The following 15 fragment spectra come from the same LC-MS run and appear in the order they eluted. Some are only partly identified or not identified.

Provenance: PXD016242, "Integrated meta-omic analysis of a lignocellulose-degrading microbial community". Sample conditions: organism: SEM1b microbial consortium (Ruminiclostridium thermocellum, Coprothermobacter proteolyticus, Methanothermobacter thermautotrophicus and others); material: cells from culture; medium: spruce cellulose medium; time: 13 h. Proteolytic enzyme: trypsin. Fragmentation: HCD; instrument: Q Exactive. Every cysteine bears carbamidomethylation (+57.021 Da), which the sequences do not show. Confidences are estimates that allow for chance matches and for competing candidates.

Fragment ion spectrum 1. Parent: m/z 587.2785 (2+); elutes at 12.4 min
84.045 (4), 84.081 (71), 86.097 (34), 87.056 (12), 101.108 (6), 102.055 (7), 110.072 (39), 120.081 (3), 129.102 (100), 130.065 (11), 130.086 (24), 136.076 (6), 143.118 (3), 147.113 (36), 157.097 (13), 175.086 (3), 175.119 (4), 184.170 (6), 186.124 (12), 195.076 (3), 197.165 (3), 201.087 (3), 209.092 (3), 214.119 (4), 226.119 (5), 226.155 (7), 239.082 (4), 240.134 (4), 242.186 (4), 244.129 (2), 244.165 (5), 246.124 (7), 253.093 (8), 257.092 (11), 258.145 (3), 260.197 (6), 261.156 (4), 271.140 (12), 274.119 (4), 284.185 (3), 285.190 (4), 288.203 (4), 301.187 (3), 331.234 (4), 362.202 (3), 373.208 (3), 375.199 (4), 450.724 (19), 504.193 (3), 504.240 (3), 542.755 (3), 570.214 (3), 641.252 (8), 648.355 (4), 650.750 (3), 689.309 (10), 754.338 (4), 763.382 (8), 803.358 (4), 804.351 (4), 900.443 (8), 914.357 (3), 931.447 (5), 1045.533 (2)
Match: AW(ox)HDTSEAIK [more likely than not]
Peak annotations:
147.11	y1
260.20	y2
331.23	y3
648.36	y6
763.38	y7
900.44	y8
450.72	y8 2+
274.12	b2
914.36	b8
129.10	y1-H2O
130.09	y1-NH3
242.19	y2-H2O
542.76	y9-H2O 2+
246.12	a2
84.05	immonium E-H2O
84.08	immonium K-NH3
86.10	immonium L/I
101.11	immonium K
102.06	immonium E
110.07	immonium H

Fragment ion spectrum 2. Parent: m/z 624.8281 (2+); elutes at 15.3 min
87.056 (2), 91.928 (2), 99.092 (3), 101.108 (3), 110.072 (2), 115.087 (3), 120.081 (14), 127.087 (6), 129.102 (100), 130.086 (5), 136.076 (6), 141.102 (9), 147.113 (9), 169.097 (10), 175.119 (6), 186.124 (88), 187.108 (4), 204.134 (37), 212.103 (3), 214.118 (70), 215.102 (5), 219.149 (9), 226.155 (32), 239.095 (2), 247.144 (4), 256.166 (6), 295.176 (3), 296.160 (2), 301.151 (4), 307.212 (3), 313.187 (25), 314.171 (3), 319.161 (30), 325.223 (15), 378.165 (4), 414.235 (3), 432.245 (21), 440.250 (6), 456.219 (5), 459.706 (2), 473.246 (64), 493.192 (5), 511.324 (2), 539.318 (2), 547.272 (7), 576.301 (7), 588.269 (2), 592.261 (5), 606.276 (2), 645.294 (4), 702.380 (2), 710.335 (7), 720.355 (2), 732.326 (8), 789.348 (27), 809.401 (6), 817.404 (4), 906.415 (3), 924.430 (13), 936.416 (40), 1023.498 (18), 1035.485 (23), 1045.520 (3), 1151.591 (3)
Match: PKVDVYDIN(deam)GK [almost certain]
Species: Acetivibrio thermocellus
Order taken from the database: none
Peak annotations:
147.11	y1
204.13	y2
319.16	y3
432.25	y4
547.27	y5
710.34	y6
809.40	y7
924.43	y8
1023.50	y9
1151.59	y10
576.30	y10 2+
226.16	b2
325.22	b3
440.25	b4
539.32	b5
702.38	b6
817.40	b7
1045.52	b9
129.10	y1-H2O
130.09	y1-NH3
186.12	y2-H2O
187.11	y2-NH3
301.15	y3-H2O
414.24	y4-H2O
906.42	y8-H2O
307.21	b3-H2O
511.32	a5
314.17	internal VDV
378.17	internal DVY
493.19	internal DVYD
101.11	immonium K
136.08	immonium Y

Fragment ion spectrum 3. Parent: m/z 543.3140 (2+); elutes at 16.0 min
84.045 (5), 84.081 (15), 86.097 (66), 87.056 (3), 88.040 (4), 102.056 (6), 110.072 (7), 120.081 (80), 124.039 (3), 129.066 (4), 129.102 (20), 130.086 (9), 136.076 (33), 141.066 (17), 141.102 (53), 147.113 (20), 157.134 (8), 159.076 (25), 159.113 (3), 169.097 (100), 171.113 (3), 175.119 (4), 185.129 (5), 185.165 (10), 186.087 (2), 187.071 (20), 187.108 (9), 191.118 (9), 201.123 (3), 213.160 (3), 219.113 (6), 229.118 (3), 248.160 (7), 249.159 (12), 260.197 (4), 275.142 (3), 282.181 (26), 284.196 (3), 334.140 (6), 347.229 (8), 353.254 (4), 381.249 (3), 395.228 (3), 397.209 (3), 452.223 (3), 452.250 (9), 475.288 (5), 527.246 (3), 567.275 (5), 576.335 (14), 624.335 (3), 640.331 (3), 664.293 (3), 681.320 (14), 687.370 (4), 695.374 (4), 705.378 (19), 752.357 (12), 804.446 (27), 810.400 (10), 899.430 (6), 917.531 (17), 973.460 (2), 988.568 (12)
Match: PAIVETGASIK [almost certain]
Species: Acetivibrio thermocellus
Order taken from the database: G7-A8
Peak annotations:
147.11	y1
260.20	y2
347.23	y3
475.29	y5
576.34	y6
705.38	y7
804.45	y8
917.53	y9
988.57	y10
169.10	b2
282.18	b3
381.25	b4
129.10	y1-H2O
130.09	y1-NH3
687.37	y7-H2O
141.10	a2
353.25	a4
129.07	internal GA
141.07	internal TG-H2O
157.13	internal AI-CO
159.08	internal TG
185.13	internal AI
185.17	internal IV-CO
201.12	internal SI
213.16	internal IV
229.12	internal VE
284.20	internal AIV
84.05	immonium E-H2O
84.08	immonium K-NH3
86.10	immonium L/I
102.06	immonium E

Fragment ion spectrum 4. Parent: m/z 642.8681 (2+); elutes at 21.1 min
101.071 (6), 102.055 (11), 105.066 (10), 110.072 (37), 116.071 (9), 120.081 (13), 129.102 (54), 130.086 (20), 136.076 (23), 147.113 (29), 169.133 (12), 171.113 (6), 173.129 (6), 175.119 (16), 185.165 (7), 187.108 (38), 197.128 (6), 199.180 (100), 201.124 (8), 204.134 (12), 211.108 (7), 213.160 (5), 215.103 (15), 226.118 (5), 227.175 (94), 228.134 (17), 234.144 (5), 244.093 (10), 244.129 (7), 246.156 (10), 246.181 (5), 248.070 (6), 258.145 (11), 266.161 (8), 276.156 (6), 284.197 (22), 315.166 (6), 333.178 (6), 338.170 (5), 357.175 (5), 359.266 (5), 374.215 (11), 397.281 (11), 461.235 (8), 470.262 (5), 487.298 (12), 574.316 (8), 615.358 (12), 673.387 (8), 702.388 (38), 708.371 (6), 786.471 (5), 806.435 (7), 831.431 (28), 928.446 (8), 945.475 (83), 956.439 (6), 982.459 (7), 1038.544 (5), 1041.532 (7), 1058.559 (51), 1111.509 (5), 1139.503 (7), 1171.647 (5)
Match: ILINENQ(deam)LQAK [less likely]; else ILINENQLQ(deam)AK [less likely]; else ILINEN(deam)QLQAK [less likely]
The peaks do not settle the modification site.
Species: Coprothermobacter proteolyticus
Peak annotations for the first candidate:
147.11	y1
702.39	y6
831.43	y7
945.48	y8
1058.56	y9
1171.65	y10
227.18	b2
129.10	y1-H2O
130.09	y1-NH3
201.12	y2-NH3
928.45	y8-NH3
1041.53	y9-NH3
199.18	a2
101.07	immonium Q
102.06	immonium E

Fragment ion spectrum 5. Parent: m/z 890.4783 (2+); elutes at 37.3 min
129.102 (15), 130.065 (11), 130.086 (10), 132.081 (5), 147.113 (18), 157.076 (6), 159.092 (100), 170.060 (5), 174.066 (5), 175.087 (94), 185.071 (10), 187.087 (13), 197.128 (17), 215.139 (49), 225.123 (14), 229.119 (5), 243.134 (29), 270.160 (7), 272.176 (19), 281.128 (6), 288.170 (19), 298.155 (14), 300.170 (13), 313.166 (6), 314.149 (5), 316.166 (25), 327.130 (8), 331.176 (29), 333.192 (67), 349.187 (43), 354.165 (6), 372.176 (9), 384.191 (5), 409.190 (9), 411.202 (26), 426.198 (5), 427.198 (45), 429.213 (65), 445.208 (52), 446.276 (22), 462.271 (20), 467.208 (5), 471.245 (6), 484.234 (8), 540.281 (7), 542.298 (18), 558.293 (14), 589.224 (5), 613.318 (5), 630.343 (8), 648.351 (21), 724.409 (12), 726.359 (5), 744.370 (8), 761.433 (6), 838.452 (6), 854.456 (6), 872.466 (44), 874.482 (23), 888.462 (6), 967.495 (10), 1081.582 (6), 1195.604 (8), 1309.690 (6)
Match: EIEVLDIENPNPQLR as its M+1 isotope [more likely than not]
Peak annotations:
724.41	y6
838.45	y7
967.50	y8
1195.60	y10
243.13	b2
372.18	b3
471.25	b4
225.12	b2-H2O
354.17	b3-H2O
215.14	a2

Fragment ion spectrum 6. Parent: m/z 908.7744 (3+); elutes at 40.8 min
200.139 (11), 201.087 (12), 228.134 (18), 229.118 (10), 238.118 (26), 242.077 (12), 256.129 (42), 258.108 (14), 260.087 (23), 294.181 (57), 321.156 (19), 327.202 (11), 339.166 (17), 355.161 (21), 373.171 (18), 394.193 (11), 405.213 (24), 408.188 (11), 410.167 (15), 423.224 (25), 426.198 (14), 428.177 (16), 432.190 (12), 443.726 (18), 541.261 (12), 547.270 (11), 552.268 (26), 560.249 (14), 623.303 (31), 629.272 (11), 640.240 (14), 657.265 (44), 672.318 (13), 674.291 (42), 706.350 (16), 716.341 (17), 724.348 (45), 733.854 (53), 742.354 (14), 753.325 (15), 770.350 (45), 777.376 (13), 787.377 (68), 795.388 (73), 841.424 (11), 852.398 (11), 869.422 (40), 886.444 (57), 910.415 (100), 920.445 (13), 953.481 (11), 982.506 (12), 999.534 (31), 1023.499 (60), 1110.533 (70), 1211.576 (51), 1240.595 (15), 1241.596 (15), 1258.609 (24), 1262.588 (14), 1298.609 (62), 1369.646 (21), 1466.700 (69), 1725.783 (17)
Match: LGNM(ox)GANIVLN(deam)GSPASTSLDATAEEFK [highly likely]
Species: Acetivibrio thermocellus
Order taken from the database: L1-M4, G5-A6, N11-G12, F26-K27
Peak annotations:
294.18	y2
423.22	y3
552.27	y4
623.30	y5
724.35	y6
795.39	y7
910.42	y8
1023.50	y9
1110.53	y10
1211.58	y11
1298.61	y12
1369.65	y13
1466.70	y14
733.85	y14 2+
777.38	y15 2+
1725.78	y17
432.19	b4
560.25	b6
674.29	b7
787.38	b8
886.44	b9
999.53	b10
1258.61	b13
405.21	y3-H2O
657.27	b7-NH3
770.35	b8-NH3
869.42	b9-NH3
982.51	b10-NH3
1240.60	b13-H2O
200.14	internal NI-CO
201.09	internal AE
228.13	internal NI
229.12	internal LN(deam)
238.12	internal SPA-H2O
242.08	internal N(deam)GS-H2O
256.13	internal SPA
260.09	internal N(deam)GS
327.20	internal NIV
373.17	internal LN(deam)GS
1241.60	b13-H2O isotope

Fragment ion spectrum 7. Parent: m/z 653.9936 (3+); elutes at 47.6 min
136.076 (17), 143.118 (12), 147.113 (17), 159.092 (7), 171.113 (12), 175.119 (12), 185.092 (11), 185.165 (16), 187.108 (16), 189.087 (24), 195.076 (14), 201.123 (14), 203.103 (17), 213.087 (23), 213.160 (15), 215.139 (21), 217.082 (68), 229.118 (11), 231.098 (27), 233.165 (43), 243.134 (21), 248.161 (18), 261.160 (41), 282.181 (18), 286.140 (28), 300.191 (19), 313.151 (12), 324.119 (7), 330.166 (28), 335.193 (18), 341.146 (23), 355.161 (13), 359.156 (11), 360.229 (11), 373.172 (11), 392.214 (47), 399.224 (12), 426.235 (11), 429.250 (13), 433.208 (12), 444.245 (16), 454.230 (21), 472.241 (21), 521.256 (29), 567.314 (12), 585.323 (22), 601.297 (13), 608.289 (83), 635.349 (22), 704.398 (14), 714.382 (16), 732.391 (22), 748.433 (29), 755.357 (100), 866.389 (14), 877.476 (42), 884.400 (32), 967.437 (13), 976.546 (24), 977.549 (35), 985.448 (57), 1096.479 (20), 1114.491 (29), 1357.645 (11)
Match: LGDSVLFIETEFSEGSTK as its M+1 isotope [almost certain]
Species: Acetivibrio thermocellus
Order taken from the database: L1-G2
Peak annotations:
147.11	y1
248.16	y2
335.19	y3
392.21	y4
521.26	y5
608.29	y6
755.36	y7
884.40	y8
985.45	y9
1114.49	y10
171.11	b2
286.14	b3
373.17	b4
472.24	b5
585.32	b6
732.39	b7
866.39	y8-H2O
967.44	y9-H2O
1096.48	y10-H2O
355.16	b4-H2O
454.23	b5-H2O
567.31	b6-H2O
714.38	b7-H2O
143.12	a2
444.25	a5
704.40	a7
185.17	internal VL-CO
187.11	internal SV
189.09	internal ST
203.10	internal ET-CO
213.09	internal ET-H2O
213.16	internal VL
215.14	internal IE-CO
217.08	internal SE
231.10	internal ET
233.17	internal LF-CO
243.13	internal IE
261.16	internal LF
282.18	internal SVL-H2O
300.19	internal SVL
359.16	internal GDSV
360.23	internal VLF

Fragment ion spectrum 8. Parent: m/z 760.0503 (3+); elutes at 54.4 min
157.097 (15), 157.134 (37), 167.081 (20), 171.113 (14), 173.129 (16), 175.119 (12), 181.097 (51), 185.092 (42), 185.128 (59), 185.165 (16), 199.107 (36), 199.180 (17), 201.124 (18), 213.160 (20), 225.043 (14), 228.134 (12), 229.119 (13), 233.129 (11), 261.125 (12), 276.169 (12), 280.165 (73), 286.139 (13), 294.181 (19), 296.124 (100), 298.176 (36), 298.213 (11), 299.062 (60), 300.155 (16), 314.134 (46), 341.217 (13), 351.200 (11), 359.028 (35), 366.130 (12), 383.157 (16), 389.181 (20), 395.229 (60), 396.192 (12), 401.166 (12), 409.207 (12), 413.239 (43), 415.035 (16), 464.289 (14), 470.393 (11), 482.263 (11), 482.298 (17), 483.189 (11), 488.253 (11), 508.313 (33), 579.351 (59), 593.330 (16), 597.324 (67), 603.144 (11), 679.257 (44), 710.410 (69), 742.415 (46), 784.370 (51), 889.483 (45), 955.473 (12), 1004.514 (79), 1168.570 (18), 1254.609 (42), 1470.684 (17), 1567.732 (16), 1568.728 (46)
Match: IAIDPTVPSESYDFYALTFK as its M+1 isotope [almost certain]
Species: Coprothermobacter proteolyticus
Order taken from the database: I1-A2, P5-V7, S9-E10, S11-Y12, F19-K20
Peak annotations:
294.18	y2
395.23	y3
508.31	y4
579.35	y5
742.42	y6
889.48	y7
1004.51	y8
1254.61	y10
1470.68	y12
1567.73	y13
784.37	y13 2+
185.13	b2
298.21	b3
413.24	b4
710.41	b7
276.17	y2-H2O
593.33	b6-H2O
157.13	a2
280.17	internal PTV-H2O
296.12	internal DPT-H2O
298.18	internal PTV
300.16	internal AID
314.13	internal DPT
366.13	internal SYD
401.17	internal PSES
482.26	internal PTVPS
679.26	internal PSESYD
1568.73	y13 isotope

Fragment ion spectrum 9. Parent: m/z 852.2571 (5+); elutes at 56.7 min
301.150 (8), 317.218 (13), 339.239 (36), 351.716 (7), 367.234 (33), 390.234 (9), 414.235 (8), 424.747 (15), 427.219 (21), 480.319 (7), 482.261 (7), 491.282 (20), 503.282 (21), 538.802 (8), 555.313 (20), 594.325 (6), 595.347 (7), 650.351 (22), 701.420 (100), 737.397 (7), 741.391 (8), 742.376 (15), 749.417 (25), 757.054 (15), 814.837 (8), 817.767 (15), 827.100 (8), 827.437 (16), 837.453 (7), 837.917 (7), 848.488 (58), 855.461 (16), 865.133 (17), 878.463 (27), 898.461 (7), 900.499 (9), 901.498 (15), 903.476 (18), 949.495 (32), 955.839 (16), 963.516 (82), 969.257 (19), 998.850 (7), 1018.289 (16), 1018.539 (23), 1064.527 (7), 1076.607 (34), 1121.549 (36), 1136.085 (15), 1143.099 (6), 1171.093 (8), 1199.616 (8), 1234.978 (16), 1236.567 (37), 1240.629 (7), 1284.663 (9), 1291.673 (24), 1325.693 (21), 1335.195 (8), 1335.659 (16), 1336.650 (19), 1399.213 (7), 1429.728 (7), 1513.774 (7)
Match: SVPVGILDITLYRDDLSMLSEHPIINGTQIDFPITDKK as its M+3 isotope [about even]
Peak annotations:
390.23	y3
491.28	y4
701.42	y6
848.49	y7
424.75	y7 2+
963.52	y8
482.26	y8 2+
1076.61	y9
538.80	y9 2+
900.50	y16 2+
594.33	y10-NH3 2+
367.23	internal PVGI
427.22	internal PITD
480.32	internal PVGIL
555.31	internal PITDK
595.35	internal PVGILD

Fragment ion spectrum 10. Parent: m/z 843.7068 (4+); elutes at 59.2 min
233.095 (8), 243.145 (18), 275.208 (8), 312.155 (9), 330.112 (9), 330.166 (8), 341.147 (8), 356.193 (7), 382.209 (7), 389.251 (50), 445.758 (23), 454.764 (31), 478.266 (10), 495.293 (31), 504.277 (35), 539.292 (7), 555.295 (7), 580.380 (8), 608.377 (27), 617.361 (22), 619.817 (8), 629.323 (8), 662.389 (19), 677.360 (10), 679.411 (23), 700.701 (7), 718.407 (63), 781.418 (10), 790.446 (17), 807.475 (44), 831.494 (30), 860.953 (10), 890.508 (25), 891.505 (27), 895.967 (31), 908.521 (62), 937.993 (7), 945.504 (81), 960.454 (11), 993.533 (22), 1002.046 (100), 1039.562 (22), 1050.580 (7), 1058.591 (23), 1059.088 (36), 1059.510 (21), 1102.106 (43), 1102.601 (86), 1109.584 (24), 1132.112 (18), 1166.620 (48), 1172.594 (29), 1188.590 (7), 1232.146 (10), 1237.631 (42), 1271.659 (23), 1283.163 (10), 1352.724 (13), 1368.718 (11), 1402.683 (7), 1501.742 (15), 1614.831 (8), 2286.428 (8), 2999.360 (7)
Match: LPLGNLAQTMESLIVARPDIEYDLTLDNKK as its M+1 isotope [highly likely]; else PLLGNLAQTMESLIVARPDIEYDLTLDNKK as its M+1 isotope [less likely]
The order of two neighbouring residues is in doubt.
Species: Acetivibrio thermocellus
Order taken from the database: L1-N5, A16-I20, Y22-D23
Peak annotations for the first candidate:
275.21	y2
389.25	y3
504.28	y4
617.36	y5
718.41	y6
831.49	y7
1109.58	y9
555.30	y9 2+
619.82	y10 2+
895.97	y15 2+
945.50	y16 2+
1002.05	y17 2+
1058.59	y18 2+
1102.11	y19 2+
1166.62	y20 2+
1232.15	y21 2+
495.29	b5
608.38	b6
679.41	b7
807.48	b8
908.52	b9
1039.56	b10
1368.72	b13
993.53	y17-NH3 2+
478.27	b5-NH3
662.39	b7-NH3
790.45	b8-NH3
890.51	b9-H2O
1237.63	b12-H2O
580.38	a6
233.10	internal TM
243.15	internal NK
312.16	internal ESL-H2O
330.17	internal ESL
356.19	internal GNLA
382.21	internal PLGN
891.51	b9-H2O isotope
1059.09	y18 2+ isotope
1102.60	y19 2+ isotope

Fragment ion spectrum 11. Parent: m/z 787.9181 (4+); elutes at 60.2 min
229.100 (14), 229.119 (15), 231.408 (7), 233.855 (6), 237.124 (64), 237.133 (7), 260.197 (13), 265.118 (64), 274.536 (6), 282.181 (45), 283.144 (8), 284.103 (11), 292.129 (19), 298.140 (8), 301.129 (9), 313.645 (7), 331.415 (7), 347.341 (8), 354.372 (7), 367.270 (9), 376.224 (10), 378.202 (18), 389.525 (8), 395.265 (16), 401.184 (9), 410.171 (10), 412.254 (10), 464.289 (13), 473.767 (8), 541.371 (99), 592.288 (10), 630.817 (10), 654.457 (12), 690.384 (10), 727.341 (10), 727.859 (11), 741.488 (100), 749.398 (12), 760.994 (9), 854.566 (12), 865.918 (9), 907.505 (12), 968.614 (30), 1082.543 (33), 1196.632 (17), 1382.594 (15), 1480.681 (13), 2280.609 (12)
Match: YTYQFAEADKYVIATPMWNLSIPAILK as its M+2 isotope [highly likely]
Species: Coprothermobacter proteolyticus
Order taken from the database: Y1-T2, Y3-W18, P23-I25, L26-K27
Peak annotations:
260.20	y2
541.37	y5
654.46	y6
741.49	y7
854.57	y8
968.61	y9
265.12	b2
410.17	b3-H2O
237.12	a2
229.10	internal PM
282.18	internal IPA
292.13	internal YQ
301.13	internal WN
376.22	internal YVI
395.27	internal IPAI
401.18	internal ATPM

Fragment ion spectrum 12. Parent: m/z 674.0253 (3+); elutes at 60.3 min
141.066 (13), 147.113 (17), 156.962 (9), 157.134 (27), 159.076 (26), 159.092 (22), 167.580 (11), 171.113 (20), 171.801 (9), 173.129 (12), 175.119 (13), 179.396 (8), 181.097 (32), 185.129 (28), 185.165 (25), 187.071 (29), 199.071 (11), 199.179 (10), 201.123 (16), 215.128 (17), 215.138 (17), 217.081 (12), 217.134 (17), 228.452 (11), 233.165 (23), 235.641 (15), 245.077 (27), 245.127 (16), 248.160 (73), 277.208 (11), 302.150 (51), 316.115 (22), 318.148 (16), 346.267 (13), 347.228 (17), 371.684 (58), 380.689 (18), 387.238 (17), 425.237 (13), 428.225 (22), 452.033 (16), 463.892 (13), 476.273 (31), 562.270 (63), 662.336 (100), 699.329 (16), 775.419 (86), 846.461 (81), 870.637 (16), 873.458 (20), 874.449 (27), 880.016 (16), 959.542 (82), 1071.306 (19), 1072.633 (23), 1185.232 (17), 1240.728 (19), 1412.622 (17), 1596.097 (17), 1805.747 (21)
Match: GEPFGIM(ox)PTLLALADEVTK as its M+2 isotope [highly likely]
Species: Coprothermobacter proteolyticus
Order taken from the database: G1-E2, P3-T9, A14-D15
Peak annotations:
147.11	y1
248.16	y2
347.23	y3
476.27	y4
662.34	y6
775.42	y7
846.46	y8
959.54	y9
1072.63	y10
187.07	b2
159.08	a2
302.15	internal PFG
316.12	internal ADE
318.15	internal GIM(ox)
562.27	internal PFGIM(ox)

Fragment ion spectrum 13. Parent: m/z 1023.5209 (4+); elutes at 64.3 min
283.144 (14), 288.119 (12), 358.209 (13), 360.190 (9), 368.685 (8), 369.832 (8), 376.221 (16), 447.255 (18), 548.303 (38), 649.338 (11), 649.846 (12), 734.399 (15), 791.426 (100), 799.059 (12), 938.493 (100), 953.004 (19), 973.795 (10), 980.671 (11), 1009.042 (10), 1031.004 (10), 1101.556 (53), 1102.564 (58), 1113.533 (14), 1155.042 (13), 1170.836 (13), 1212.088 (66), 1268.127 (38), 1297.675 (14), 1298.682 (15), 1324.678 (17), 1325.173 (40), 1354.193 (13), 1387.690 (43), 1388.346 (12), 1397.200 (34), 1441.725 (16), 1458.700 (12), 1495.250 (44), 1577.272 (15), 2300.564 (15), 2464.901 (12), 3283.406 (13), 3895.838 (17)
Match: TGECAIEDDLNRVVELAASAHGIIIGSPVYFGSVTAQTK as its M+2 isotope [about even]; else TGECAIEDDLN(deam)RVVELAASAHGIIIGSPVYFGSVTAQTK as its M+1 isotope [less likely]
The extra dalton could be deamidation or an isotope peak.
Species: Methanothermobacter thermautotrophicus
Peak annotations for the first candidate:
376.22	y3
447.26	y4
548.30	y5
734.40	y7
791.43	y8
938.49	y9
1101.56	y10
1297.68	y12
649.34	y12 2+
1441.73	y14
288.12	b3
1155.04	b22 2+
1268.13	b24 2+
1324.68	b25 2+
358.21	y3-H2O
1387.69	b27-H2O 2+
360.19	internal PVY
649.85	y12 2+ isotope
1102.56	y10 isotope
1298.68	y12 isotope
1325.17	b25 2+ isotope

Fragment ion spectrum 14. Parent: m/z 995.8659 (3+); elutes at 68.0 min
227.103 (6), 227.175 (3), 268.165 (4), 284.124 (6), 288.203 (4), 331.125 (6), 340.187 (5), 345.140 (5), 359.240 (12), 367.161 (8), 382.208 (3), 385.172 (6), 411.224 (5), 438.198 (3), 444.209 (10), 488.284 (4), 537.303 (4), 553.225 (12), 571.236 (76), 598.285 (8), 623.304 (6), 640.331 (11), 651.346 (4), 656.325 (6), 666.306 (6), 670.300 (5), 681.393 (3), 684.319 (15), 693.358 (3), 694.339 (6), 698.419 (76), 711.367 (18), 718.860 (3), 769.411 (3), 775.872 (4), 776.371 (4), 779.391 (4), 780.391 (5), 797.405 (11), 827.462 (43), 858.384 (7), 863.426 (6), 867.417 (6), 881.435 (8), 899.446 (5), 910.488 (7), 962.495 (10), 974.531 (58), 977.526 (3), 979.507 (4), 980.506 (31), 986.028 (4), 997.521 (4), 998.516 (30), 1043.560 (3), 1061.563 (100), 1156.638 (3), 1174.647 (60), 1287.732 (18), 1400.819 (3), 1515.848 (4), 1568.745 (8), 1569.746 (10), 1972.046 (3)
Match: unidentified

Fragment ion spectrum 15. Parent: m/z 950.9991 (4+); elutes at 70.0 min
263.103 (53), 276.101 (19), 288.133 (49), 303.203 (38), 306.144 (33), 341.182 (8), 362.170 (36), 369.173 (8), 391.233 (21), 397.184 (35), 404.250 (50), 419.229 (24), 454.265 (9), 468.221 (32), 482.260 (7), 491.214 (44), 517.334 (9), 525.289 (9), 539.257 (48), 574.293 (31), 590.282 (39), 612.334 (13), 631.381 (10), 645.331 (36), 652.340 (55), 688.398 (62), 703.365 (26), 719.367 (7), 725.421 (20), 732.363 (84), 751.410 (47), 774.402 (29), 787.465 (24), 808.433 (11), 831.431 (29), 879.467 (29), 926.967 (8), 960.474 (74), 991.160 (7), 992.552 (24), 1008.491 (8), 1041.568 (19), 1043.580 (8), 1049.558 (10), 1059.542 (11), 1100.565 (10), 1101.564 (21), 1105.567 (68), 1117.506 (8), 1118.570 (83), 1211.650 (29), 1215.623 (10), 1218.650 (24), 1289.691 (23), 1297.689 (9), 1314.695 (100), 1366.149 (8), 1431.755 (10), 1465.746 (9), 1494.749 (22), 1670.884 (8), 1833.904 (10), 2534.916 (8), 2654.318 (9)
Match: DFVEVLSSKEPVPGGGGAAALVGAIGMALGNM(ox)VGNLTVGK as its M+2 isotope [highly likely]
Species: Tepidanaerobacter acetatoxydans
Order taken from the database: D1-F2, S7-M27, G30-M32, V38-K40
Peak annotations:
303.20	y3
404.25	y4
517.33	y5
631.38	y6
688.40	y7
787.47	y8
1105.57	y11
1218.65	y12
1289.69	y13
263.10	b2
362.17	b3
491.21	b4
590.28	b5
703.37	b6
1041.57	y11-CH4SO
397.18	internal PGGGGA
454.27	internal KEPV